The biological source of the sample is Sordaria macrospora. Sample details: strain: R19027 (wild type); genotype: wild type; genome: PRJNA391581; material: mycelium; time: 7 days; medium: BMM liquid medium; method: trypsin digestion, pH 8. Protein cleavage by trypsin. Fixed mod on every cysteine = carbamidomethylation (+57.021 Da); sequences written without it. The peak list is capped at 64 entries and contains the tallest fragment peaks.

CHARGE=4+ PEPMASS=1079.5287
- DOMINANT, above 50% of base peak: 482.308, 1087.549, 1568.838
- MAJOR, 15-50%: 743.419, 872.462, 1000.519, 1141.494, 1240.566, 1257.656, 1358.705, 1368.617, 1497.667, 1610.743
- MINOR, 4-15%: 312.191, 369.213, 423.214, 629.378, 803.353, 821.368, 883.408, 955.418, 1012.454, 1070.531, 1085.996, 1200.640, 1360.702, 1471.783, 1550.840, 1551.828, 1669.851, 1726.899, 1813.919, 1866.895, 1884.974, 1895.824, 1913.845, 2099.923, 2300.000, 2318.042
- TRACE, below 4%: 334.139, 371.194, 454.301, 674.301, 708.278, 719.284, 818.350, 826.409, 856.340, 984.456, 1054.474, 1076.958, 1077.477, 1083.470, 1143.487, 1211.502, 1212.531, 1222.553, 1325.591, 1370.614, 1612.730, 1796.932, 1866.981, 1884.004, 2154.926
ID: WVHPFTDEEVQELSDTADAFIASGTPLTGISQENFPLPR
Certainty: high
Molecular formula: C194H288N48O64
Calculated monoisotopic mass: 4314.0757 Da
Intensity explained: 90%
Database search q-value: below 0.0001
Protein match: TauD/TfdA-like domain-containing protein (SMACR_02737, A0A8S9A6P8)
Residues: 77-115
Taxon: Sordaria macrospora
Explained peaks: internal TPL at 312.191, internal DAF at 334.139, internal GTPL at 369.213, internal QEL at 371.194, b3 at 423.214, y4 at 482.308, y5 at 629.378, internal PFTDEE at 719.284, y6 at 743.419, y7 at 872.462, b7 at 883.408, a8 at 984.456, y8 at 1000.519, b8 at 1012.454, y9-NH3 at 1070.531, b19-NH3++ at 1077.477, b19++ at 1085.996, y9 at 1087.549, b9 at 1141.494, y10 at 1200.640, b10-H2O at 1222.553, b10 at 1240.566, y11 at 1257.656, y12 at 1358.705, b11 at 1368.617, y13 at 1471.783, b12 at 1497.667, y14-H2O at 1550.840, y14-NH3 at 1551.828, y14 at 1568.838, b13 at 1610.743, y16 at 1726.899, y17-NH3 at 1796.932, y17 at 1813.919, y18-H2O at 1866.981, y18 at 1884.974, b16-H2O at 1895.824, b16 at 1913.845, b18 at 2099.923, b20-H2O at 2300.000, b20 at 2318.042